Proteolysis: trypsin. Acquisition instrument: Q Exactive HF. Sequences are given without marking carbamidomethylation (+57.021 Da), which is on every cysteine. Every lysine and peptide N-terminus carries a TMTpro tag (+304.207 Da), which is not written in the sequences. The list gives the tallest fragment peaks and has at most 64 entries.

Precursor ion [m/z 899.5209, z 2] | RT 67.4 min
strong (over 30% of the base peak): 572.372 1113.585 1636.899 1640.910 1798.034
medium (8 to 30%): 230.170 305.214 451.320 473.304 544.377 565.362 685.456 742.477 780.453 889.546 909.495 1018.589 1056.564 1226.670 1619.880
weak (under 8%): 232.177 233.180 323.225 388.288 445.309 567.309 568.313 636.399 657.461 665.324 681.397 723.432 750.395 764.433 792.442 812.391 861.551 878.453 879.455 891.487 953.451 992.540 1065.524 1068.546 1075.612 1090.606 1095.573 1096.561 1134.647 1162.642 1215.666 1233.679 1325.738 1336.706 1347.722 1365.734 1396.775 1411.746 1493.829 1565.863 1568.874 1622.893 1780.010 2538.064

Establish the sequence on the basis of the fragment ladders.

Precursor m/z = 899.5209, charge = 2+, neutral mass = 1797.027 Da.

y ladder, read from the C-terminal end, beginning with water plus a proton (19.018):
y1 451.320: +432.302 = K(+304.21)
y2 565.362: +114.042 = N
y3 636.399: +71.037 = A
y4 723.432: +87.033 = S
y5 780.453: +57.021 = G
y6 909.495: +129.042 = E
y7 1056.564: +147.069 = F
y8 1113.585: +57.021 = G
y9 1226.670: +113.085 = L/I
y10 1325.738: +99.068 = V
y11 1396.775: +71.037 = A
From the last y ion to the whole peptide (MH+): 401.26 = P with the terminal +304.21

b ladder (N-terminus first), start = proton (1.007):
b2 473.304: +472.297 = a gap that may be A + P, after taking off the terminal +304.21 (this step gives no order)
b3 572.372: +99.068 = V
b4 685.456: +113.084 = L/I
b5 742.477: +57.021 = G
b6 889.546: +147.069 = F
b7 1018.589: +129.043 = E
b8 1075.612: +57.023 = G
b9 1162.642: +87.030 = S
b10 1233.679: +71.037 = A
b11 1347.722: +114.043 = N
Between the last b ion and the whole peptide (MH+ - H2O): 432.30 = K(+304.21)

Spectrum assigned to PAVLGFEGSANK (calc. 1797.028 Da). Note that the steps do not separate L from I.

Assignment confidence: 99%
Peak identities:
1798.034 p
572.372 b3
1113.585 y8
473.304 b2
685.456 b4
1226.670 y9
780.453 y5
305.214 cleaved tag
1018.589 b7
451.320 y1
742.477 b5
909.495 y6
544.377 a3
565.362 y2
889.546 b6
1056.564 y7
1325.738 y10
636.399 y3
1162.642 b9
445.309 a2
1347.722 b11
723.432 y4
861.551 a6
1233.679 b10
1075.612 b8
1396.775 y11
657.461 a4
891.487 y6-18
1215.666 b10-18
1096.561 y8-17
1095.573 y8-18
1134.647 a9